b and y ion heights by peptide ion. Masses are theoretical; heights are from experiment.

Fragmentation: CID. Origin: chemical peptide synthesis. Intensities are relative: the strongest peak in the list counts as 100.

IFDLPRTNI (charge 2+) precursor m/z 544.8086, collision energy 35
246.145 = 1 <y2>
252.150 = 1 <y4^2>
261.160 = 24 <b2>
347.193 = 1 <y3>
357.219 = 1 <y6^2>
371.716 = 1 <b6^2>
376.187 = 45 <b3>
414.732 = 1 <y7^2>
422.240 = 1 <b7^2>
479.261 = 8 <b8^2>
488.267 = 5 <y8^2>
489.271 = 31 <b4>
503.294 = 3 <y4>
586.324 = 1 <b5>
600.346 = 100 <y5>
713.430 = 19 <y6>
742.425 = 2 <b6>
828.457 = 82 <y7>
843.472 = 2 <b7>
957.515 = 2 <b8>
975.526 = 6 <y8>

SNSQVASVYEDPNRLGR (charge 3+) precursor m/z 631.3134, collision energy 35
202.082 = 5 <b2>
232.140 = 1 <y2>
289.114 = 2 <b3>
308.188 = 1 <y5^2>
345.224 = 1 <y3>
356.714 = 7 <y6^2>
414.228 = 3 <y7^2>
417.173 = 2 <b4>
478.749 = 2 <y8^2>
501.326 = 1 <y4>
516.241 = 7 <b5>
560.281 = 12 <y9^2>
587.278 = 3 <b6>
609.815 = 9 <y10^2>
615.369 = 1 <y5>
653.331 = 28 <y11^2>
674.310 = 1 <b7>
688.849 = 100 <y12^2>
712.421 = 2 <y6>
738.384 = 61 <y13^2>
773.379 = 1 <b8>
774.358 = 1 <b14^2>
802.413 = 42 <y14^2>
827.448 = 1 <y7>
845.929 = 86 <y15^2>
902.950 = 1 <y16^2>
936.442 = 1 <b9>
956.491 = 1 <y8>
1065.485 = 1 <b10>
1119.554 = 1 <y9>
1180.512 = 1 <b11>
1547.708 = 1 <b14>

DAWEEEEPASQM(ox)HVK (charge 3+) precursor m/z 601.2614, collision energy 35
187.071 = 5 <b2>
192.124 = 1 <y3^2>
246.181 = 1 <y2>
265.641 = 1 <y4^2>
373.151 = 16 <b3>
373.187 = 16 <y6^2>
383.240 = 1 <y3>
408.705 = 1 <y7^2>
502.193 = 9 <b4>
530.276 = 1 <y4>
631.236 = 4 <b5>
650.796 = 43 <y11^2>
658.334 = 1 <y5>
715.317 = 100 <y12^2>
745.366 = 2 <y6>
760.278 = 2 <b6>
778.802 = 1 <b13^2>
808.357 = 85 <y13^2>
816.403 = 1 <y7>
828.336 = 2 <b14^2>
889.321 = 2 <b7>
913.456 = 3 <y8>
986.374 = 1 <b8>
1042.499 = 1 <y9>
1057.411 = 1 <b9>
1144.443 = 1 <b10>
1171.541 = 1 <y10>
1300.584 = 1 <y11>
1419.537 = 1 <b12>
1429.626 = 1 <y12>

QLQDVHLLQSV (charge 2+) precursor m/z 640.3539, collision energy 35
205.118 = 21 <y2>
242.150 = 10 <b2>
333.177 = 31 <y3>
361.185 = 1 <b6^2>
370.208 = 6 <b3>
398.240 = 1 <y7^2>
417.727 = 3 <b7^2>
446.261 = 9 <y4>
455.753 = 1 <y8^2>
474.269 = 8 <b8^2>
485.235 = 5 <b4>
519.783 = 7 <y9^2>
538.298 = 100 <b9^2>
559.345 = 20 <y5>
576.325 = 3 <y10^2>
581.814 = 79 <b10^2>
584.304 = 16 <b5>
696.404 = 47 <y6>
721.363 = 8 <b6>
795.472 = 15 <y7>
834.447 = 13 <b7>
910.499 = 18 <y8>
947.531 = 48 <b8>
1038.558 = 22 <y9>
1075.589 = 25 <b9>
1151.642 = 1 <y10>
1162.621 = 1 <b10>

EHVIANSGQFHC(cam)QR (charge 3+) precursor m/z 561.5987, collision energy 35
175.119 = 1 <y1>
183.592 = 1 <b3^2>
232.108 = 1 <y3^2>
240.134 = 1 <b4^2>
267.109 = 7 <b2>
300.637 = 2 <y4^2>
303.178 = 1 <y2>
332.674 = 1 <b6^2>
366.177 = 8 <b3>
404.701 = 1 <b8^2>
438.201 = 1 <y6^2>
463.208 = 6 <y3>
466.711 = 4 <y7^2>
468.730 = 1 <b9^2>
479.261 = 2 <b4>
510.227 = 8 <y8^2>
542.265 = 1 <b10^2>
550.298 = 30 <b5>
567.249 = 11 <y9^2>
600.267 = 6 <y4>
602.767 = 84 <y10^2>
610.794 = 1 <b11^2>
659.309 = 64 <y11^2>
664.341 = 1 <b6>
690.809 = 1 <b12^2>
708.844 = 100 <y12^2>
747.336 = 4 <y5>
751.373 = 1 <b7>
754.839 = 1 <b13^2>
777.373 = 1 <y13^2>
808.395 = 1 <b8>
875.394 = 1 <y6>
932.416 = 1 <y7>
936.453 = 1 <b9>
1019.448 = 1 <y8>
1083.522 = 1 <b10>
1133.490 = 1 <y9>
1204.528 = 1 <y10>
1317.612 = 1 <y11>

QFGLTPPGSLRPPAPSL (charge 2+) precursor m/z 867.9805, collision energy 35
276.134 = 1 <b2>
316.187 = 3 <y3>
333.156 = 2 <b3>
387.224 = 1 <y4>
425.761 = 1 <y8^2>
446.240 = 2 <b4>
469.277 = 1 <y9^2>
484.277 = 1 <y5>
497.788 = 1 <y10^2>
546.314 = 2 <y11^2>
547.287 = 15 <b5>
581.329 = 13 <y6>
594.840 = 64 <y12^2>
626.346 = 1 <b12^2>
644.340 = 1 <b6>
645.364 = 4 <y13^2>
701.906 = 1 <y14^2>
710.391 = 1 <b14^2>
730.417 = 1 <y15^2>
737.430 = 7 <y7>
741.393 = 1 <b7>
758.917 = 1 <b15^2>
798.414 = 1 <b8>
802.433 = 2 <b16^2>
803.951 = 2 <y16^2>
850.515 = 17 <y8>
885.446 = 1 <b9>
937.547 = 3 <y9>
994.568 = 3 <y10>
998.531 = 3 <b10>
1091.621 = 8 <y11>
1154.632 = 8 <b11>
1188.674 = 100 <y12>
1251.684 = 1 <b12>
1289.721 = 13 <y13>
1348.737 = 1 <b13>
1402.805 = 3 <y14>
1419.774 = 4 <b14>
1459.827 = 2 <y15>
1516.827 = 1 <b15>
1606.895 = 1 <y16>